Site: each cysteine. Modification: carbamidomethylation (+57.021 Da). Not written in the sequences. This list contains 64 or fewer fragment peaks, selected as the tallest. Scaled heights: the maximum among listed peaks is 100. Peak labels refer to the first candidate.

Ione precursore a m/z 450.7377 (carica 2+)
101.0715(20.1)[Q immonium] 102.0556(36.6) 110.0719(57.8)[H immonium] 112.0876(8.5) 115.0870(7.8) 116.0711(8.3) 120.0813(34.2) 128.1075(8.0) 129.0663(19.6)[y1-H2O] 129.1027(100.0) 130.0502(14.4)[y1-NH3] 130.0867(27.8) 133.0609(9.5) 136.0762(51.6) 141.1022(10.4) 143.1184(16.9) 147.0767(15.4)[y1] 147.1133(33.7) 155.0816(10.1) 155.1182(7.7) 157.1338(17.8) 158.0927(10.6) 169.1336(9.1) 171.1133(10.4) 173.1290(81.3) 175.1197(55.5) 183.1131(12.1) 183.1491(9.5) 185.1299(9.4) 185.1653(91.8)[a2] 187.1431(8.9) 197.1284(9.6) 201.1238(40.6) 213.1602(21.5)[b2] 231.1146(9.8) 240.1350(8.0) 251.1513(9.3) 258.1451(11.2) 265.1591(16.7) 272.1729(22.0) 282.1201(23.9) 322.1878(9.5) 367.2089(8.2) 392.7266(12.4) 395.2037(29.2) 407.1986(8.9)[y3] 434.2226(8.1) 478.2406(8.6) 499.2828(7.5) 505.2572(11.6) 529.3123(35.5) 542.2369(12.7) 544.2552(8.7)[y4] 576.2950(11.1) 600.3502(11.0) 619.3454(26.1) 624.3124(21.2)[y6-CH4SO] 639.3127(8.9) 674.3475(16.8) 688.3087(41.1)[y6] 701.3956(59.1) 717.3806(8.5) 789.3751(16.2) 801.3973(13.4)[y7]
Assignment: VLSGHLM[+15.9949]Q (favoured, 75%) or something unlisted (outside chance, 25%)

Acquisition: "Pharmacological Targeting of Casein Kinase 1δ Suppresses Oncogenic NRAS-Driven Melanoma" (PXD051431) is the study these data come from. Species of origin: Homo sapiens. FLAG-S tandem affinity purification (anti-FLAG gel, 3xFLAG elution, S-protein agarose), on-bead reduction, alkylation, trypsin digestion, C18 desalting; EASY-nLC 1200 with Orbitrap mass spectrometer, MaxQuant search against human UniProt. Sample conditions: strain: SK-MEL-103; material: cells; treatment: bait: empty vector (FLAG-S); extract: tandem affinity purification (anti-FLAG then S-protein). The proteins had been digested by trypsin. Precursors were fragmented using HCD; instrument: Q Exactive.